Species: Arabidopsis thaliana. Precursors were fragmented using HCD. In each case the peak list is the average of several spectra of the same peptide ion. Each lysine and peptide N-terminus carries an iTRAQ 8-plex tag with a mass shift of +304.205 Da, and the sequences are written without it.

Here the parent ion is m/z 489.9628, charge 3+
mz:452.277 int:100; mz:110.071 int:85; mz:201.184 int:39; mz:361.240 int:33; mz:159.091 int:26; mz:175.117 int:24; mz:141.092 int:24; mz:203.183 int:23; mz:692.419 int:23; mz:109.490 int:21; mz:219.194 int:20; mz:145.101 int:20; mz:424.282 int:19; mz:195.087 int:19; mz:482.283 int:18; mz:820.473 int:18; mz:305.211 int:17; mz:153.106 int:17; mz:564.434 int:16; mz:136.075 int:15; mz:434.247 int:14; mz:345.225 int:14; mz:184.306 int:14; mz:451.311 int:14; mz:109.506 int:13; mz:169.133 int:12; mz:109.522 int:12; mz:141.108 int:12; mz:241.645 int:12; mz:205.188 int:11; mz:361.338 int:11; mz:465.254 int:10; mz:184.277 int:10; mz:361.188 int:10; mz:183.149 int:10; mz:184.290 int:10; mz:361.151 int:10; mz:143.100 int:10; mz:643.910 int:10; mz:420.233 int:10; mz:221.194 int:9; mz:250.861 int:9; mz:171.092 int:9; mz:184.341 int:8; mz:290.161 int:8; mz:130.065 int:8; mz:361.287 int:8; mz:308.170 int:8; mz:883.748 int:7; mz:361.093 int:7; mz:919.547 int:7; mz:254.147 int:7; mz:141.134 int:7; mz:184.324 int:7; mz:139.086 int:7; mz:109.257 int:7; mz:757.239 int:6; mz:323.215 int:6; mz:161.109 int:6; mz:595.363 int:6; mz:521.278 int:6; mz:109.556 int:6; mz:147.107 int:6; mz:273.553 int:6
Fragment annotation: 452.277 -> b1; 110.071 -> imm. H; 175.117 -> y1; 692.419 -> y6; 424.282 -> a1; 482.283 -> y4; 820.473 -> y8; 305.211 -> intact tag; 345.225 -> y3; 241.645 -> y4 2+; 465.254 -> y4-NH3; 308.170 -> int. IHG; 919.547 -> y9; 254.147 -> int. PVG; 595.363 -> y5
Peptide: FPVGAPIHGIR
How sure: secure
Not ruled out: none close
PTMs: only the fixed ones; Elemental formula: C62[13C]7H110N19[15N]O15; Explained intensity: 38%; Species: Arabidopsis thaliana; Residues whose order the peaks leave open: G4-A5, G9-I10